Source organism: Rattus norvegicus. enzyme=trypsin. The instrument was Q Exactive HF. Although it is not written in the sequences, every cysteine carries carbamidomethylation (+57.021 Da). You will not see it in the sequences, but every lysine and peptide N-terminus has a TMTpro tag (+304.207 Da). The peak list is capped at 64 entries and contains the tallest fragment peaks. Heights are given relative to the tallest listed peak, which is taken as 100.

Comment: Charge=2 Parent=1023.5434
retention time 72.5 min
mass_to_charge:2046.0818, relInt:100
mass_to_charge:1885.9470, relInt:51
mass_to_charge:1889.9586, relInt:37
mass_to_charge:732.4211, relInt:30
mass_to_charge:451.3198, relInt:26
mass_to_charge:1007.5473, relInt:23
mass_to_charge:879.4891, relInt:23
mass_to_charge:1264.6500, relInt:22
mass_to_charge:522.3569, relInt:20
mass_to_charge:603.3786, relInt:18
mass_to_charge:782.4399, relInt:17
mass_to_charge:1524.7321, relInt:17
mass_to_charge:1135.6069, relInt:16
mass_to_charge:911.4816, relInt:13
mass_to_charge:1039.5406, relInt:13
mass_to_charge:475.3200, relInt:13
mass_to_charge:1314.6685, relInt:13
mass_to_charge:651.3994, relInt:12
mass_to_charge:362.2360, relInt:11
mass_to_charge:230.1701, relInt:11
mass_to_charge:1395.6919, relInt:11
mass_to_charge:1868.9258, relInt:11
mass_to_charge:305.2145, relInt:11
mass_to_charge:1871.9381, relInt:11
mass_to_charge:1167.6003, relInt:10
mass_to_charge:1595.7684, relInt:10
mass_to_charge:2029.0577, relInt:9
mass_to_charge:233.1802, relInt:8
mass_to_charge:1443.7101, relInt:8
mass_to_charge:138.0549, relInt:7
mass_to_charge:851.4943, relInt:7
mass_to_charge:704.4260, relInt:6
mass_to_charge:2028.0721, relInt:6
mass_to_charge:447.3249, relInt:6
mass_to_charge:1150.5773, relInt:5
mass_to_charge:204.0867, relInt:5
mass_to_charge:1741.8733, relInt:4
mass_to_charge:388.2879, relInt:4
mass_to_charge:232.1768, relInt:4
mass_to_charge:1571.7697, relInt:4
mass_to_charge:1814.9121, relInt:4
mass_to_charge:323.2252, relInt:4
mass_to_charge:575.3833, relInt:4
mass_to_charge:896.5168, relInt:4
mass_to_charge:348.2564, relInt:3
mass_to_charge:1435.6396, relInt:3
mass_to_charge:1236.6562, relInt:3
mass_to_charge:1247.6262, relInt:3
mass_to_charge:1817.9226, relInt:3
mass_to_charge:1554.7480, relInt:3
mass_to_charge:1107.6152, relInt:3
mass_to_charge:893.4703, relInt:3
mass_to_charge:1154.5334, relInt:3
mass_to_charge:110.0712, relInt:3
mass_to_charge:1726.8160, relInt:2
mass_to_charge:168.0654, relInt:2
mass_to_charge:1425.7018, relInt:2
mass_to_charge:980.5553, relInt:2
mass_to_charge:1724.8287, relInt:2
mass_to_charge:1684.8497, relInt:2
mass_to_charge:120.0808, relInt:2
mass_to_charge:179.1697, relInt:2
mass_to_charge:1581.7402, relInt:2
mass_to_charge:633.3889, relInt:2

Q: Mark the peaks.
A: 120.0808 imm. F, 305.2145 tag ion, 362.2360 b1, 447.3249 a2, 451.3198 y1, 475.3200 b2, 522.3569 y2, 575.3833 a3, 603.3786 b3, 633.3889 y3-H2O, 651.3994 y3, 704.4260 a4, 732.4211 b4, 782.4399 y4, 851.4943 a5, 879.4891 b5, 893.4703 y5-H2O, 911.4816 y5, 1007.5473 b6, 1039.5406 y6, 1107.6152 a7, 1135.6069 b7, 1150.5773 y7-NH3, 1167.6003 y7, 1236.6562 a8, 1247.6262 b8-NH3, 1264.6500 b8, 1314.6685 y8, 1395.6919 b9, 1425.7018 y9-H2O, 1443.7101 y9, 1524.7321 b10, 1554.7480 y10-NH3, 1571.7697 y10, 1595.7684 b11, 1684.8497 y11, 2046.0818 precursor

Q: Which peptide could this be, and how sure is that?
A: GLQEFQQEMEAK (prob. 99%)

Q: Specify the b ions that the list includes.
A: b1, b2, b3, b4, b5, b6, b7, b8, b9, b10 and b11.

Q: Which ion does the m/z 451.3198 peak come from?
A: The signal at m/z 451.3198 corresponds to y1, namely the last residue (K), charge 1+.

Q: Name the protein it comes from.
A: Phosphatidylinositol-3,4,5-trisphosphate-dependent Rac exchange factor 2 (Prex2, A0ABK0L6V7), residues 1188 to 1199.